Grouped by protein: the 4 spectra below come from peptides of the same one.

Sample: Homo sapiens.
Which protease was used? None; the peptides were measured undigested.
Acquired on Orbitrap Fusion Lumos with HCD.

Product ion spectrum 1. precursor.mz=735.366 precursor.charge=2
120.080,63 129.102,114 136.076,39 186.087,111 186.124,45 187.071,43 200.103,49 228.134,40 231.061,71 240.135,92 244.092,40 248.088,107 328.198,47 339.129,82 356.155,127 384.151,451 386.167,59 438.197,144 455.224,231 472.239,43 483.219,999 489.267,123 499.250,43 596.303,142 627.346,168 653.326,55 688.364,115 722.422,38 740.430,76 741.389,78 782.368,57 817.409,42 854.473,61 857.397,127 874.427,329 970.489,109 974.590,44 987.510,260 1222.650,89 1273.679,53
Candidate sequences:
  [Gln->pyro-Glu]-QSANVLGEAQKLND | 0.99
Assignments:
mz,ion
248.09,y2+
489.27,y4+
688.36,y6+
817.41,y7+
874.43,y8+
987.51,y9+
384.15,b4+
483.22,b5+
596.30,b6+
653.33,b7+
782.37,b8+
1222.65,b12+
231.06,y2-NH3+
472.24,y4-NH3+
857.40,y8-NH3+
970.49,y9-NH3+
356.16,a4+
455.22,a5+
186.09,int(AN)
187.07,int(GE)
200.10,int(AQ)
228.13,int(LN)
328.20,int(AQK)
386.17,int(GEAQ)

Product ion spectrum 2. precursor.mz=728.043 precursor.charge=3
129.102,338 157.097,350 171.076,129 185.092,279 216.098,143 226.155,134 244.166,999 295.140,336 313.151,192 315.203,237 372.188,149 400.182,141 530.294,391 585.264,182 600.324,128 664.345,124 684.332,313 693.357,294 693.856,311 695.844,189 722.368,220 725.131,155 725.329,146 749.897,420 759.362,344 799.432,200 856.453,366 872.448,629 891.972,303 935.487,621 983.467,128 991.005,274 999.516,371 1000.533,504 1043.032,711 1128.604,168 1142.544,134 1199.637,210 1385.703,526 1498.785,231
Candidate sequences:
  PSQSANVLGEAQKLNDSQAPK | 0.99
Assignments:
mz,ion
244.17,y2+
315.20,y3+
530.29,y5+
759.36,y7+
872.45,y8+
1128.60,y10+
1199.64,y11+
600.32,y11++
1385.70,y13+
693.36,y13++
1498.79,y14+
749.90,y14++
799.43,y15++
856.45,y16++
891.97,y17++
935.49,y18++
999.52,y19++
1043.03,y20++
185.09,b2+
313.15,b3+
400.18,b4+
585.26,b6+
684.33,b7+
129.10,y1-H2O+
226.16,y2-H2O+
991.01,y19-NH3++
295.14,b3-H2O+
157.10,a2+
372.19,a4+
722.37,prec-NH3+++
216.10,int(SQ)
693.86,y13++ iso1

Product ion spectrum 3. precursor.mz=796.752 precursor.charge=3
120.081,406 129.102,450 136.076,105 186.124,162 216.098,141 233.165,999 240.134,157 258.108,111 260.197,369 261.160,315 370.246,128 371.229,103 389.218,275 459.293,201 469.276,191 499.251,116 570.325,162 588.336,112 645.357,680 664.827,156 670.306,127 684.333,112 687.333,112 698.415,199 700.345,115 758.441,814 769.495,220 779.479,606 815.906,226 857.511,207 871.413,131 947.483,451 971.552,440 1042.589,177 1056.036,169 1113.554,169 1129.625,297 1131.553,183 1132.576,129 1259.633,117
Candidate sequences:
  FIQSLKDDPSQSANVLGEAQKL | 0.99
Assignments:
mz,ion
260.20,y2+
459.29,y4+
588.34,y5+
645.36,y6+
758.44,y7+
857.51,y8+
971.55,y9+
1042.59,y10+
1129.63,y11+
261.16,b2+
389.22,b3+
947.48,b8+
1259.63,b11+
815.91,b15++
370.25,y3-H2O+
371.23,y3-NH3+
570.33,y5-H2O+
1113.55,b10-H2O+
664.83,b12-H2O++
700.35,b13-H2O++
233.17,a2+
216.10,int(QS)
258.11,int(GEA)
120.08,imm. F

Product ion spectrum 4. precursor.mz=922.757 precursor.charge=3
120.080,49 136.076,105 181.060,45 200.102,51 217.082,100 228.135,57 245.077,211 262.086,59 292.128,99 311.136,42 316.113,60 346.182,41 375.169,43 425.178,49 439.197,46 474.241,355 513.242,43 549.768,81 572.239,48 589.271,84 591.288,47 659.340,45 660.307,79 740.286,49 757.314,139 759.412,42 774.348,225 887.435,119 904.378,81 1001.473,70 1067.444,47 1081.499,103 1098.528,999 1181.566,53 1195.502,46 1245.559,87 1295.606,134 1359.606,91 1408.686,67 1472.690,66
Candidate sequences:
  DEAQQNAFYQVLNM[Oxidation]PNLNADQRNG | 0.99
Assignments:
mz,ion
346.18,y3+
474.24,y4+
589.27,y5+
660.31,y6+
774.35,y7+
887.44,y8+
1001.47,y9+
1098.53,y10+
549.77,y10++
1245.56,y11+
1359.61,y12+
1472.69,y13+
245.08,b2+
316.11,b3+
757.31,b7+
904.38,b8+
1067.44,b9+
1195.50,b10+
1081.50,y10-NH3+
1181.57,y11-CH4SO+
1295.61,y12-CH4SO+
1408.69,y13-CH4SO+
740.29,b7-NH3+
217.08,a2+
200.10,int(AQ)
228.14,int(QV)
262.09,int(NM[Oxidation])
292.13,int(YQ)
311.14,int(FY)
375.17,int(LNM[Oxidation])
439.20,int(FYQ)
120.08,imm. F
136.08,imm. Y

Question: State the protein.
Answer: Immunoglobulin G-binding protein A (spa, P38507, Staphylococcus aureus).

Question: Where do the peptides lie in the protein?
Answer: DEAQQNAFYQVLNMPNLNADQRNG (40-63), FIQSLKDDPSQSANVLGEAQKL (64-85), PSQSANVLGEAQKLNDSQAPK (72-92), QSANVLGEAQKLND (74-87).

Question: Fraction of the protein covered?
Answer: The protein has 508 residues and they cover 53 of them (10%).